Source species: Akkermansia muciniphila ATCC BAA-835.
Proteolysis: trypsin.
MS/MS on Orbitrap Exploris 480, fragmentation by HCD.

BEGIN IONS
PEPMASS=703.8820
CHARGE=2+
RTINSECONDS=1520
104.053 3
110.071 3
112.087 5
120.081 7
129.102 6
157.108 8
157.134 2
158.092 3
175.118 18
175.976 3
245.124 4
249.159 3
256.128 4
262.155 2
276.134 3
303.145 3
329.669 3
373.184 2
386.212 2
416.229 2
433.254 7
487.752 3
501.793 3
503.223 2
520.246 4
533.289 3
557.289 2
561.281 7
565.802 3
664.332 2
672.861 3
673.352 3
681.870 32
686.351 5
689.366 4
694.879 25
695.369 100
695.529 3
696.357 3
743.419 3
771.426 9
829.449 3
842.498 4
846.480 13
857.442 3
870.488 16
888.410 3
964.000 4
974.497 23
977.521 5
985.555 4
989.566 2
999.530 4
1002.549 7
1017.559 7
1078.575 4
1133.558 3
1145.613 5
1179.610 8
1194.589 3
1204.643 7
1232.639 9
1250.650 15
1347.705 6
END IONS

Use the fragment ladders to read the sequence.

Precursor record: m/z 703.8820 | charge 2+ | neutral mass 1405.749 Da.

Reading from the C-terminal end, the y series starts at water plus a proton (19.018):
y1 175.118: +156.100 = R
y2 262.155: +87.037 = S
y ion 846.480: +584.325 = an unresolved gap
y ion 977.521: +131.041 = M
y ion 1078.575: +101.054 = T
y ion 1179.610: +101.035 = T
y ion 1250.650: +71.040 = A
From the final y ion to the full peptide (MH+): 156.11 = R

Series: b; read from: N-terminus; start: a proton (1.007):
b ion 561.281: +560.274 = an unresolved gap
b ion 771.426: +210.145 = a gap that may be L/I + P (this step gives no order)
b ion 870.488: +99.062 = V
b ion 1017.559: +147.071 = F
b ion 1145.613: +128.054 = Q
b ion 1232.639: +87.026 = S
From the final b ion to the full peptide (MH+, water subtracted): 156.11 = R

From these steps alone: RATTM[gap 210.145]VFQSR.

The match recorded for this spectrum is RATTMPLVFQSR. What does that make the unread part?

210.145 = PL (calculated 210.137)
Whole peptide: calculated 1405.750 Da, measured 1405.749.

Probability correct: 0.99
Peak annotations:
  175.118 y1
  262.155 y2
  846.480 y7
  977.521 y8
  1078.575 y9
  1179.610 y10
  1250.650 y11
  561.281 b5
  329.669 b6^2+
  771.426 b7
  386.212 b7^2+
  870.488 b8
  1017.559 b9
  1145.613 b10
  1232.639 b11
  157.108 y1-H2O
  158.092 y1-NH3
  245.124 y2-NH3
  373.184 y3-NH3
  520.246 y4-NH3
  829.449 y7-NH3
  999.530 b9-H2O
  533.289 a5
  743.419 a7
  1204.643 a11
  694.879 p-H2O^2+
  695.369 p-NH3^2+
  276.134 internal-FQ
  104.053 imm. M
  112.087 imm. R-NH3
  120.081 imm. F